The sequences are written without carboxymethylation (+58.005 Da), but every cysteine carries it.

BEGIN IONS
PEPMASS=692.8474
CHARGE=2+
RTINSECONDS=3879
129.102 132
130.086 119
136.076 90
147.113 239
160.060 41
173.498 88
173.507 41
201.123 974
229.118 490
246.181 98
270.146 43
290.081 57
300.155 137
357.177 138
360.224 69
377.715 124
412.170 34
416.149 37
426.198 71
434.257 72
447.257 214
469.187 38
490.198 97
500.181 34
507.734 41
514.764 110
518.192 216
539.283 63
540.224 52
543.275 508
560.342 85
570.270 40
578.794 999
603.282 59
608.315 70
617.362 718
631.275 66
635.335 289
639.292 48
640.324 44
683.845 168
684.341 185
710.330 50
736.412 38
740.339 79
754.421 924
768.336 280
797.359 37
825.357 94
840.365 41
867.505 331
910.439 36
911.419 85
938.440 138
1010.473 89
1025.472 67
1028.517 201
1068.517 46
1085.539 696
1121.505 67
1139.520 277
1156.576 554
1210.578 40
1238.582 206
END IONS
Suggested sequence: DLAGCIHGLSNVK (almost certain)
Formula: C58H97N17O20S | Theoretical neutral mass: 1383.6816 Da | Bond coverage: 12 of 12 | Measured neutral mass: 1383.680 Da
Explained peaks:
147.11	y1
246.18	y2
360.22	y3
447.26	y4
560.34	y5
617.36	y6
754.42	y7
377.72	y7++
867.51	y8
434.26	y8++
1028.52	y9
514.76	y9++
1085.54	y10
543.28	y10++
1156.58	y11
578.79	y11++
635.34	y12++
229.12	b2
300.16	b3
357.18	b4
518.19	b5
631.28	b6
768.34	b7
825.36	b8
938.44	b9
1025.47	b10
1139.52	b11
1238.58	b12
129.10	y1-H2O
130.09	y1-NH3
736.41	y7-H2O
1068.52	y10-NH3
500.18	b5-H2O
1121.51	b11-H2O
201.12	a2
490.20	a5
603.28	a6
740.34	a7
797.36	a8
910.44	a9
683.85	precursor-H2O++
684.34	precursor-NH3++
290.08	int AGC
469.19	int GCIH

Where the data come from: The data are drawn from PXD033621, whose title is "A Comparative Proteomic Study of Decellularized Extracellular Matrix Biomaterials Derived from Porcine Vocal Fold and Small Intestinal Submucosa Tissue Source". Species sampled: Sus scrofa. Sample conditions: material: vocal fold; treatment: native (not decellularized). Peptides were produced with trypsin as the protease. Tandem mass spectra were obtained on Orbitrap Fusion.